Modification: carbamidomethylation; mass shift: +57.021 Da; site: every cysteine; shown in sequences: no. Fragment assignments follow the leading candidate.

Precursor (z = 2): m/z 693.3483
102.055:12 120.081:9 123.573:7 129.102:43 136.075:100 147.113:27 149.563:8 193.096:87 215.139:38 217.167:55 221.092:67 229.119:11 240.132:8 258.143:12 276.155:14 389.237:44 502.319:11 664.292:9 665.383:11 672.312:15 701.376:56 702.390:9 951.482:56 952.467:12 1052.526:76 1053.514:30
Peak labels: y1 +K 147.113, y2 +E 276.155, y3 +L 389.237, y4 +I 502.319, y5 +Y 665.383, y8 +GND 951.482, y9 +T 1052.526, b2 +GY 221.092, y1-18 129.102, y2-18 258.143, a2 193.096, internal IT 215.139, Imm-E 102.055, Imm-Y 136.075
Ranked matches: {"GYITGNDYILEK": "99%"}
Mods: none; Molecular formula: C63H96N14O21; Calculated monoisotopic mass: 1384.6874 Da; Intensity explained: 72%; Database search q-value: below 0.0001; Organism: Streptococcus mutans; Residues the ladder does not order: G1-Y2, G5-D7

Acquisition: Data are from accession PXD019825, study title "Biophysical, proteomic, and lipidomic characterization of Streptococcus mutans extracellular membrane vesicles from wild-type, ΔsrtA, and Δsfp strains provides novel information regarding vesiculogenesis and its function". Organism of origin: Streptococcus mutans serotype C. Experimental condition: material: cytoplasmic membrane; medium: Terleckyj defined medium; genotype: srtA deletion. Digestion of the proteins employed trypsin. Note that the instrument was Q Exactive HF.